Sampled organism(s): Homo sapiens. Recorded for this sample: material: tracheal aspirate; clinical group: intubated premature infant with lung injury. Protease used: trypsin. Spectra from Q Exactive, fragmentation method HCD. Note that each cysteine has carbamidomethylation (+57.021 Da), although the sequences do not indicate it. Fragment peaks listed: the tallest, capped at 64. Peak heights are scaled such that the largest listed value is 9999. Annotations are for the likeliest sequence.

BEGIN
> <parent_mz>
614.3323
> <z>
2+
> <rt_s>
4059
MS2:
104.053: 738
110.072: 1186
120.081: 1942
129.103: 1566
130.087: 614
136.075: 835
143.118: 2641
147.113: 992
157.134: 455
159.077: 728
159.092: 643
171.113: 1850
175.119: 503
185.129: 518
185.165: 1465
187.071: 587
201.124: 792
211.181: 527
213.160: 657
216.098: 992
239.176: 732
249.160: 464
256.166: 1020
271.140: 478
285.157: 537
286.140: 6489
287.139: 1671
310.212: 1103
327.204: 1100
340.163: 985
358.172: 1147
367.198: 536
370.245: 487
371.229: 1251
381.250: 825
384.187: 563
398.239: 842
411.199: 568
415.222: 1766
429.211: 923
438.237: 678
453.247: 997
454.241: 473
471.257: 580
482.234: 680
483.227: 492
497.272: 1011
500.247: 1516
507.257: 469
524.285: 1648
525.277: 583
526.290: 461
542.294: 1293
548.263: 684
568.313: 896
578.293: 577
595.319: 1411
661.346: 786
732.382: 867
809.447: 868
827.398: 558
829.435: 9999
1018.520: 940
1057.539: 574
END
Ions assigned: 104.05 [Imm-M]; 143.12 [a2]; 171.11 [b2]; 175.12 [y1]; 286.14 [b3]; 415.22 [y7 2+]; 548.26 [y4]; 661.35 [y5]; 732.38 [y6]; 829.44 [y7]; 1057.54 [y9]
Possible peptides: {"GLDLPALNMQR": 0.99}
Theoretical neutral mass: 1226.6441 Da; Intensity explained: 37%; Bonds covered: 7 of 10; Protein: Myeloperoxidase (MPO, P05164); Position in protein: 580-590; Protein's organism: Homo sapiens; Measured neutral mass: 1226.650 Da; Residues the ladder does not order: G1-L2, N8-Q10